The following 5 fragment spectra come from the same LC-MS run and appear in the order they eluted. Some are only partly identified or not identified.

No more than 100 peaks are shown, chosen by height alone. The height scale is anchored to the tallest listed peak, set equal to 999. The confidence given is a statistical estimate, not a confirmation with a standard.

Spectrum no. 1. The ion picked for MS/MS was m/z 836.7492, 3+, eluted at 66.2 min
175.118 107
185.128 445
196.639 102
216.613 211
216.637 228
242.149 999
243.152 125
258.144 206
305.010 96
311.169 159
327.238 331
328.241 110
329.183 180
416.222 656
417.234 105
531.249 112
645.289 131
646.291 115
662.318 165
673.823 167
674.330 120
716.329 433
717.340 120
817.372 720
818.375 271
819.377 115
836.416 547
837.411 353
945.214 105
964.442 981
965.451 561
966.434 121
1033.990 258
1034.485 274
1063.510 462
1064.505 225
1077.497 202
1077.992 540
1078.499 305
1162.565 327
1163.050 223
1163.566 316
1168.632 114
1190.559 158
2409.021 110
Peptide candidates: {"ALGISPFH(cam)EHAEVVFTANDSGPR": 0.25, "ALGISPFHEH(cam)AEVVFTANDSGPR": 0.25, "ALGISPFHEHAE(cam)VVFTANDSGPR": 0.10, "ALGISPFHE(cam)HAEVVFTANDSGPR": 0.10}
These differ only in where the modification sits.
Marked peaks, taking the likeliest candidate:
mz,ion
242.149,b3
964.442,y9
817.372,y8
416.222,y4
965.451,y9 13C
1063.510,y10
185.128,b2
716.329,y7
1162.565,y11
1163.566,y11 13C
1034.485,y18^2 13C
818.375,y8 13C
1033.990,y18^2
1064.505,y10 13C
258.144,GIS internal
1077.497,y19^2
673.823,b12^2
645.289,y6
243.152,b3 13C
674.330,b12^2 13C
819.377,y8 13C2
531.249,y5
175.118,y1

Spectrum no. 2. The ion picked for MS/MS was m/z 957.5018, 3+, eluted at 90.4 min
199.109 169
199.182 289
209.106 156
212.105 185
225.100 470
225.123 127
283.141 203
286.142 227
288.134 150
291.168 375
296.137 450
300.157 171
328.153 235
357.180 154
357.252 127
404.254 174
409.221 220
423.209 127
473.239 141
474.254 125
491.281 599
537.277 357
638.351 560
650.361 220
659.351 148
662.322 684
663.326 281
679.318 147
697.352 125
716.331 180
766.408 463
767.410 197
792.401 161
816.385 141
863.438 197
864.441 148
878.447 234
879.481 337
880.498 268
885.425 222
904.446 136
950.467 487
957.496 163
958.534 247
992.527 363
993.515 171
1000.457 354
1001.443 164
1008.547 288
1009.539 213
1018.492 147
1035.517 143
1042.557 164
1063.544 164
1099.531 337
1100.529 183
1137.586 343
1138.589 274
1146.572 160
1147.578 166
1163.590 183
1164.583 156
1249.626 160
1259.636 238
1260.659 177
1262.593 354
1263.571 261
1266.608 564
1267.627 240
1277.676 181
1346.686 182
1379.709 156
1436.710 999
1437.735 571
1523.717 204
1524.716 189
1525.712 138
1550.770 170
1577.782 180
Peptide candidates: {"SHALQLNNRQ(deam)IRGLEEELQFSLGSK as its M+2 isotope": 0.40, "SHALQLNN(deam)RQIRGLEEELQFSLGSK as its M+2 isotope": 0.30, "SHALQLN(deam)NRQIRGLEEELQFSLGSK as its M+2 isotope": 0.10, "SHALQLNNRQIRGLEEELQFSLGSK as its M+3 isotope": 0.10}
A deamidated peptide is hard to tell from a heavier isotope of the unmodified one.
Marked peaks, taking the likeliest candidate:
mz,ion
1436.710,y13
491.281,y5
1266.608,y11
638.351,y6
225.100,b2
766.408,y7
296.137,b3
291.168,y3
537.277,b5
1137.586,y10
879.481,y8
1008.547,y9
1138.589,y10 13C
1259.636,b11-NH3
878.447,b8
409.221,b4
650.361,b6
767.410,y7 13C
1163.590,b10
404.254,y4
300.157,GLE internal
1147.578,b10-NH3 13C
1146.572,b10-NH3
1164.583,b10 13C
1379.709,y12
474.254,y5-NH3

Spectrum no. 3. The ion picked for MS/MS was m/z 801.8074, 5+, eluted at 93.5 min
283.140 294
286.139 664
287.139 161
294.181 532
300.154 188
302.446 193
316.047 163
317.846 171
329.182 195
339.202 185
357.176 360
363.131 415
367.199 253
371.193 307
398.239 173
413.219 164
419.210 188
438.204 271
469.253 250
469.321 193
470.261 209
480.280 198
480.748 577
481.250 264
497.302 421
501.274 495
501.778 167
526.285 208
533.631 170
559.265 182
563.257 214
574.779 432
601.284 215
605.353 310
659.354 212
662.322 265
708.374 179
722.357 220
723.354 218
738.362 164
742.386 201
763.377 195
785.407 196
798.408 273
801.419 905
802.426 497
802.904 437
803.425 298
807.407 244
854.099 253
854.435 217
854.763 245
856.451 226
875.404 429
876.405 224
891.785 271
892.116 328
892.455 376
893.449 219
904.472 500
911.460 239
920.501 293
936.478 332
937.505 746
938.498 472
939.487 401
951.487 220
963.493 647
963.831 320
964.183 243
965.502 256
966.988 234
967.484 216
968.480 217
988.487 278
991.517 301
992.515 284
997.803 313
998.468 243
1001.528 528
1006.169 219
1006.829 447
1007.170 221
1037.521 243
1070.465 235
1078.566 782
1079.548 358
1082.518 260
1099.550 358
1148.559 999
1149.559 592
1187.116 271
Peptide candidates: {"M(ox)SQLERNIETIINTFHQYSVKLGHPDTLNQGEFK as its M+1 isotope": 0.90}
Chemical formula: C176H275N49O56S
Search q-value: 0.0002
Marked peaks:
mz,ion
1148.559,y10
963.493,b16-H2O^2
1149.559,y10 13C
294.181,y2
574.779,y10^2
875.404,b7
363.131,b3
892.455,y23^3 13C2
357.176,NIE internal
1099.550,y19^2
936.478,y8
892.116,y23^3 13C
371.193,QLE internal
988.487,b8
438.204,b7^2
891.785,y23^3
854.099,y22^3
854.763,y22^3 13C2
966.988,y17^2
876.405,b7 13C
722.357,y6
1006.169,y26^3
723.354,y6 13C
854.435,y22^3 13C
967.484,y17^2 13C
601.284,b10-NH3^2
329.182,SQL internal
559.265,b9^2

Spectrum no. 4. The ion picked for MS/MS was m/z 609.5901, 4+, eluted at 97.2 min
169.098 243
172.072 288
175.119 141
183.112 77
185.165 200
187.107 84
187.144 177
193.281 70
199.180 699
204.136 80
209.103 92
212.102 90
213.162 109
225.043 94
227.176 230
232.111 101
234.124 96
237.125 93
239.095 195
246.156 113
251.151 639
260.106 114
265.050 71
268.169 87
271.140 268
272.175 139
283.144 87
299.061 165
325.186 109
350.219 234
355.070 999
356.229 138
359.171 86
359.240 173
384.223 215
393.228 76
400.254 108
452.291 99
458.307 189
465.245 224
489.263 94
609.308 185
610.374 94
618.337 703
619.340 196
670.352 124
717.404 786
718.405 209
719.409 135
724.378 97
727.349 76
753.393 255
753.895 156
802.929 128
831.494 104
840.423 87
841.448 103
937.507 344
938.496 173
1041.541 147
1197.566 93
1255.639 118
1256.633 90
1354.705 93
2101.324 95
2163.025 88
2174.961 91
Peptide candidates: {"LHVDPENFRLLGNVLVC(cam)VLAR as its M+1 isotope": 0.99}
Chemical formula: C109H180N32O29S
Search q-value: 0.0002
Marked peaks:
mz,ion
717.404,y6
618.337,y5
251.151,b2
271.140,GNV internal
753.393,b13^2
350.219,b3
465.245,b4
384.223,LGNV internal
718.405,y6 13C
619.340,y5 13C
458.307,y4
359.240,y3
753.895,b13^2 13C
175.119,y1
719.409,y6 13C2
802.929,b14^2
246.156,y2
359.171,VC(cam)V internal

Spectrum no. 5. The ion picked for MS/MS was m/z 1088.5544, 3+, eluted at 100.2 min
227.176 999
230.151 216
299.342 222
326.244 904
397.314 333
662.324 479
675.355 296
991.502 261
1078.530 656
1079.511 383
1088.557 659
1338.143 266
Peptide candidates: {"LLVVYPWTQRFFDSFGNLSSASAIM(ox)GNPK as its M+2 isotope": 0.50, "LLVVYPWTQRFFDSFGN(deam)LSSASAIM(ox)GNPK as its M+1 isotope": 0.05}
A deamidated peptide is hard to tell from a heavier isotope of the unmodified one.
Marked peaks, taking the likeliest candidate:
mz,ion
227.176,b2
326.244,b3
1078.530,y11
675.355,y6
991.502,y10

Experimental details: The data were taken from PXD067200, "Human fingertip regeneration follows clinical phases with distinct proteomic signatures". Taxonomy: Homo sapiens. Recorded for this sample: material: wound fluid; clinical group: fingertip amputation wound; treatment: silicone finger cap. The protein sample was treated with trypsin for digestion. Acquired on Q Exactive HF.